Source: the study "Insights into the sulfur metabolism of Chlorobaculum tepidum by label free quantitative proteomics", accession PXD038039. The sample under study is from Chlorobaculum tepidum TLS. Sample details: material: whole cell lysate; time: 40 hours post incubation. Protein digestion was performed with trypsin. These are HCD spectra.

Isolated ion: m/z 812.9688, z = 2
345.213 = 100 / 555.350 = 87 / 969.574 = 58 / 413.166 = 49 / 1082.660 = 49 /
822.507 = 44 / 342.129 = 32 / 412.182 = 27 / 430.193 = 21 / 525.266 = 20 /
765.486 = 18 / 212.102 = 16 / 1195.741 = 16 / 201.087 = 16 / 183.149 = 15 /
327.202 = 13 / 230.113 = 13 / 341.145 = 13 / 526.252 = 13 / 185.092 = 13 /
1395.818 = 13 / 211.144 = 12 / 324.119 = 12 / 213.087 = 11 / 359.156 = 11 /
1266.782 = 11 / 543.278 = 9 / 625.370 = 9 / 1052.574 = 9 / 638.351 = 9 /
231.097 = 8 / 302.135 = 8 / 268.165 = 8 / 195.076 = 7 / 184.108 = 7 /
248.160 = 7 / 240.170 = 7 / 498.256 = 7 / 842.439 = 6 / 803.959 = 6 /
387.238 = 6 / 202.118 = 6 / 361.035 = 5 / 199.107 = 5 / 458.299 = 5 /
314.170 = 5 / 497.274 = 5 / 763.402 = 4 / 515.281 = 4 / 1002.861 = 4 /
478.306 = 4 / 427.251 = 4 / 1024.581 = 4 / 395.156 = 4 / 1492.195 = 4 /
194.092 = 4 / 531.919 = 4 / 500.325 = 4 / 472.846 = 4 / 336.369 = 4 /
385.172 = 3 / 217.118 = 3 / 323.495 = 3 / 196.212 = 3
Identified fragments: 248.160 [y2+], 345.213 [y3+], 458.299 [y4+], 555.350 [y5+], 765.486 [y7+], 822.507 [y8+], 969.574 [y9+], 1082.660 [y10+], 1195.741 [y11+], 1266.782 [y12+], 1395.818 [y13+], 230.113 [b2+], 359.156 [b3+], 430.193 [b4+], 543.278 [b5+], 327.202 [y3-H2O+], 212.102 [b2-H2O+], 213.087 [b2-NH3+], 341.145 [b3-H2O+], 342.129 [b3-NH3+], 412.182 [b4-H2O+], 413.166 [b4-NH3+], 525.266 [b5-H2O+], 526.252 [b5-NH3+], 638.351 [b6-H2O+], 842.439 [b8-H2O+], 1052.574 [b10-H2O+], 202.118 [a2+], 515.281 [a5+], 803.959 [prec-H2O++], 183.149 [internal-PI-CO], 199.107 [internal-PT], 201.087 [internal-EA], 211.144 [internal-PI], 231.097 [internal-TE], 268.165 [internal-GPI], 302.135 [internal-TEA], 314.170 [internal-EAI], 427.251 [internal-EAII]
Peptide candidates:
#1 QTEAIIFGPIPLPTK (confidence 99%)
Formula: C77H125N17O21
Precursor mass error: -0.3 ppm
Explained intensity: 85%
Backbone bonds with an ion: 11 of 14
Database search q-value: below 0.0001
Protein: Small ribosomal subunit protein uS10 (rpsJ, Q8KAH1)
Species: Chlorobaculum tepidum
Neutral mass: 1623.923 Da
Residues the ladder does not order: Q1-T2, P9-I10, T14-K15